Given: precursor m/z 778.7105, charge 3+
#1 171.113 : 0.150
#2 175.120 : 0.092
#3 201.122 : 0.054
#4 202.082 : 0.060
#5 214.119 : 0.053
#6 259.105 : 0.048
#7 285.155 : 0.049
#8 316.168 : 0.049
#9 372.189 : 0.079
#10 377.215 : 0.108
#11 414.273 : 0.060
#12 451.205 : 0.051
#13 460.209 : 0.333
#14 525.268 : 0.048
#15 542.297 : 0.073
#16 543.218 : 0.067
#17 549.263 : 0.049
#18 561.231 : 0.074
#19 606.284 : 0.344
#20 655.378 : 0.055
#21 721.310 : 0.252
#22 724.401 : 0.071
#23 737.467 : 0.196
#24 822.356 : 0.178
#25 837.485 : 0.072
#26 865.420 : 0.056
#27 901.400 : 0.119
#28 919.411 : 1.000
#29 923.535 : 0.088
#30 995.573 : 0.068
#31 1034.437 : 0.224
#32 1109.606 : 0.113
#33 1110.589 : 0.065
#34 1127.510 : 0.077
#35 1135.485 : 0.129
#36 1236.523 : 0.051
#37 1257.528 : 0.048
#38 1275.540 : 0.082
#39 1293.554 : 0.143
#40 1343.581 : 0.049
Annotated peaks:
| m/z | ion |
|---|---|
| 175.120 | y1 |
| 377.215 | y3 |
| 549.263 | y5 |
| 606.284 | y6 |
| 721.310 | y7 |
| 822.356 | y8 |
| 919.411 | y9 |
| 460.209 | y9++ |
| 1034.437 | y10 |
| 1135.485 | y11 |
| 1236.523 | y12 |
| 1293.554 | y13 |
| 171.113 | b2 |
| 285.155 | b3 |
| 372.189 | b4 |
| 542.297 | b6 |
| 655.378 | b7 |
| 901.400 | y9-H2O |
| 451.205 | y9-H2O++ |
| 1275.540 | y13-H2O |
| 525.268 | b6-NH3 |
| 724.401 | b8-H2O |
| 837.485 | b9-H2O |
| 201.122 | int. LS |
| 202.082 | int. NS |
| 214.119 | int. VN |
| 259.105 | int. NSG |
Potential peptides:
* AVNSGLLSLWGTTDPTDGGDTTR [secure]
Formula: C98H156N28O38; Theoretical neutral mass: 2333.1135 Da; Mass error: -1.7 ppm; Share of listed intensity explained: 80%; Neutral mass: 2333.110 Da; Residues whose order the peaks leave open: A1-V2, G5-L6, S8-W10, G19-D20

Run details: Sample origin: Methylocystis hydrogenophila. Experimental condition: strain: SC2; material: cells. Digestion: trypsin. Which instrument? Q Exactive.